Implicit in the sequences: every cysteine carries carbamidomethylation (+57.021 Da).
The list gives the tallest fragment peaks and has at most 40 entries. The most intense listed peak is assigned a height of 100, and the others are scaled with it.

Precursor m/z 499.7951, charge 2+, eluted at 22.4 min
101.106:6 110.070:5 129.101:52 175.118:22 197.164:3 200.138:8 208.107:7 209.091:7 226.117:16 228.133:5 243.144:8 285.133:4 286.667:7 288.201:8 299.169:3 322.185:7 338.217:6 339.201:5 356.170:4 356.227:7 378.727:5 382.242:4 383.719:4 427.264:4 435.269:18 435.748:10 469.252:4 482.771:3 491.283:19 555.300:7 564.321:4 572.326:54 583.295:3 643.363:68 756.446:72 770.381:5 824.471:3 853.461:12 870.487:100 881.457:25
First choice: KNLAHFLR
P(correct): 0.99
Modified residues: none
Chemical formula: C46H75N15O10
Matched intensity: 82%
Bonds covered: 7 of 7
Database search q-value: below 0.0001
Protein match: OstA family protein (Fjoh_2592, A5FGP3)
Position in protein: 215-222
Stretches of unproven order: none
Fragment annotation: 101.106 a1, 110.070 immonium H, 175.118 y1, 200.138 int. NL-CO, 226.117 b2-NH3, 228.133 int. NL, 243.144 b2, 285.133 int. HF, 286.667 y4++, 288.201 y2, 299.169 int. NLA, 322.185 y5++, 338.217 b3-H2O, 339.201 b3-NH3, 356.170 int. AHF, 356.227 b3, 378.727 y6++, 427.264 b4, 435.269 y3, 435.748 y7++, 469.252 int. LAHF, 491.283 prec-NH3++, 555.300 y4-NH3, 564.321 b5, 572.326 y4, 643.363 y5, 756.446 y6, 824.471 b7, 853.461 y7-NH3, 870.487 y7

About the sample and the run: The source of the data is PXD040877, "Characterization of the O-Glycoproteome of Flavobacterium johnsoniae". The material is from Flavobacterium johnsoniae UW101. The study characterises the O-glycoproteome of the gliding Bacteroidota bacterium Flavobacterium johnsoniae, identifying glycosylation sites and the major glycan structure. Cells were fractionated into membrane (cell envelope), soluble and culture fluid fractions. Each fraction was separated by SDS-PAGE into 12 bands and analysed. Recorded for this sample: strain: UW101; material: soluble fraction; extract: SDS-PAGE gel bands, trypsin digest. The protease used was trypsin. Run on Orbitrap Fusion Lumos.